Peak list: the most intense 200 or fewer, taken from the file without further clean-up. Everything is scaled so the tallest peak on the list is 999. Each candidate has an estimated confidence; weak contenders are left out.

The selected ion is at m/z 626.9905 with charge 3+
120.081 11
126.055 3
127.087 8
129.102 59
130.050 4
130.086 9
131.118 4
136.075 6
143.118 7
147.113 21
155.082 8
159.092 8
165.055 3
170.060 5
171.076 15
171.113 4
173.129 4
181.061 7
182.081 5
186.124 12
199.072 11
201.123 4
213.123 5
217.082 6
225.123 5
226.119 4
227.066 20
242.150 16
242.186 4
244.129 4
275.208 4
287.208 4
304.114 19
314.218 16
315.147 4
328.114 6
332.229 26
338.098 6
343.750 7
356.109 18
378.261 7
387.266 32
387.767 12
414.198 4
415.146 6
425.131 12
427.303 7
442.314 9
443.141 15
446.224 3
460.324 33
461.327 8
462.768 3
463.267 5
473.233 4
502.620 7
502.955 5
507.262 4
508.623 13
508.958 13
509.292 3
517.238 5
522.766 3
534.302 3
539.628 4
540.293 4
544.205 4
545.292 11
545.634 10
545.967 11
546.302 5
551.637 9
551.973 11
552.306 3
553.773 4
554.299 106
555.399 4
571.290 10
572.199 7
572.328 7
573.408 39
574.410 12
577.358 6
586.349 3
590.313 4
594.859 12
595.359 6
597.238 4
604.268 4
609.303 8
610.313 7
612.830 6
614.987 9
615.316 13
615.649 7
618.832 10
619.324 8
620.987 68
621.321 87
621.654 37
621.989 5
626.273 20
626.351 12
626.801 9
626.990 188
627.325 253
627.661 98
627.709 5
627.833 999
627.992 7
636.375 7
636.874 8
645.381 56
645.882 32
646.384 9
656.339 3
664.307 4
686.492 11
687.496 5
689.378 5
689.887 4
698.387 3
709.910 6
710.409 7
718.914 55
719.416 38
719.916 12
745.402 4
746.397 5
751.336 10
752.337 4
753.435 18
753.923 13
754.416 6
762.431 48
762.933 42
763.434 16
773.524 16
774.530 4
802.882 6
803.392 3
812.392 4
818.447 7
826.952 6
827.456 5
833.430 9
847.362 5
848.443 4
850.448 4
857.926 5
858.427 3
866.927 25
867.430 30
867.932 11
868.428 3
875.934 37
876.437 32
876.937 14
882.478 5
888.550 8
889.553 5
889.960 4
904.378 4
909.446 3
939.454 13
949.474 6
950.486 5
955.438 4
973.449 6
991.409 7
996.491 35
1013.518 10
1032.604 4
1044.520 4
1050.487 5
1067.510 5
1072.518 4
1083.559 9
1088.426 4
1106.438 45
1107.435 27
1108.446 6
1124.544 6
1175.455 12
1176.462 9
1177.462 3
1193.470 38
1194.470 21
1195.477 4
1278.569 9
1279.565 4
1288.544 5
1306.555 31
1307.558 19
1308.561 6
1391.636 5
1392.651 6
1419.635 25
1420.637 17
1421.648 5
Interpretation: (pyro)-QDESFTRGSDSLIKGKK
Match confidence: secure, 99%
Modified residues: cyclisation to pyroglutamate on the N-terminus | Calculated mass: 1877.9483 Da | Error: +0.7 ppm | Explained intensity: 54% | Bonds covered: 15 of 16 | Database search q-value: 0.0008 | Source protein: Prohibitin-2 (PHB2, Q99623) | Precursor neutral mass: 1877.950 Da
Identified fragments: 147.113 (y(1)); 275.208 (y(2)); 332.229 (y(3)); 460.324 (y(4)); 573.408 (y(5)); 287.208 (y(5)++); 686.492 (y(6)); 343.750 (y(6)++); 773.524 (y(7)); 387.266 (y(7)++); 888.550 (y(8)); 1032.604 (y(10)); 594.859 (y(11)++); 645.381 (y(12)++); 718.914 (y(13)++); 762.431 (y(14)++); 508.623 (y(14)+++); 826.952 (y(15)++); 551.637 (y(15)+++); 227.066 (b(2)); 356.109 (b(3)); 443.141 (b(4)); 847.362 (b(7)); 904.378 (b(8)); 991.409 (b(9)); 1106.438 (b(10)); 1193.470 (b(11)); 597.238 (b(11)++); 1306.555 (b(12)); 1419.635 (b(13)); 802.882 (b(15)++); 866.927 (b(16)++); 129.102 (y(1)-H2O); 130.086 (y(1)-NH3); 314.218 (y(3)-H2O); 442.314 (y(4)-H2O); 378.261 (y(7)-H2O++); 586.349 (y(11)-NH3++); 636.375 (y(12)-H2O++); 709.910 (y(13)-H2O++); 753.923 (y(14)-NH3++); 818.447 (y(15)-NH3++); 338.098 (b(3)-H2O); 425.131 (b(4)-H2O); 572.199 (b(5)-H2O); 1088.426 (b(10)-H2O); 1175.455 (b(11)-H2O); 1288.544 (b(12)-H2O); 857.926 (b(16)-H2O++); 199.072 (a(2)); 328.114 (a(3)); 415.146 (a(4)); 1278.569 (a(12)); 1391.636 (a(13)); 620.987 (precursor-H2O+++); 621.321 (precursor-NH3+++); 626.990 (precursor+++); 173.129 (int(SL-CO)); 186.124 (int(KG)); 201.123 (int(SL)); 217.082 (int(ES)); 242.186 (int(IK)); 427.303 (int(IKGK)); 120.081 (F immonium); 387.767 (y(7)++ iso1); 461.327 (y(4) iso1); 508.958 (y(14)+++ iso1); 509.292 (y(14)+++ iso2); 551.973 (y(15)+++ iso1); 552.306 (y(15)+++ iso2); 574.410 (y(5) iso1); 595.359 (y(11)++ iso1); 621.654 (precursor-NH3+++ iso1); 621.989 (precursor-NH3+++ iso2); 627.325 (precursor+++ iso1); 627.661 (precursor+++ iso2); 627.992 (precursor+++ iso3); 636.874 (y(12)-H2O++ iso1); 645.882 (y(12)++ iso1); 646.384 (y(12)++ iso2); 687.496 (y(6) iso1); 710.409 (y(13)-H2O++ iso1); 719.416 (y(13)++ iso1); 719.916 (y(13)++ iso2); 762.933 (y(14)++ iso1); 763.434 (y(14)++ iso2); 774.530 (y(7) iso1); 827.456 (y(15)++ iso1); 858.427 (b(16)-H2O++ iso1); 867.430 (b(16)++ iso1); 867.932 (b(16)++ iso2); 868.428 (b(16)++ iso3); 889.553 (y(8) iso1); 1107.435 (b(10) iso1); 1108.446 (b(10) iso2); 1176.462 (b(11)-H2O iso1); 1177.462 (b(11)-H2O iso2); 1194.470 (b(11) iso1); 1195.477 (b(11) iso2); 1279.565 (a(12) iso1); 1307.558 (b(12) iso1); 1308.561 (b(12) iso2); 1392.651 (a(13) iso1); 1420.637 (b(13) iso1); 1421.648 (b(13) iso2)

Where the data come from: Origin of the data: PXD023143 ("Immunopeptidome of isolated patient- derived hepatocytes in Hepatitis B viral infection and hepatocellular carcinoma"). The sample was prepared from Homo sapiens. The study maps HLA class I peptides presented by primary hepatocytes isolated from liver tissue of patients with HBV infection and/or hepatocellular carcinoma, to find HBV-derived and tumour-associated antigen peptides for immunotherapy. Hepatocytes from tumour-free and tumour tissues were isolated without perfusion, HLA-I complexes were immunoprecipitated, and the eluted peptides were identified by LC-MS/MS. Sample conditions: extract: HLA-I bound peptides (immunoprecipitation). Data were acquired on peptides that had not been treated with a protease. The measurements used Orbitrap Fusion Lumos as the mass spectrometer and HCD for fragmentation.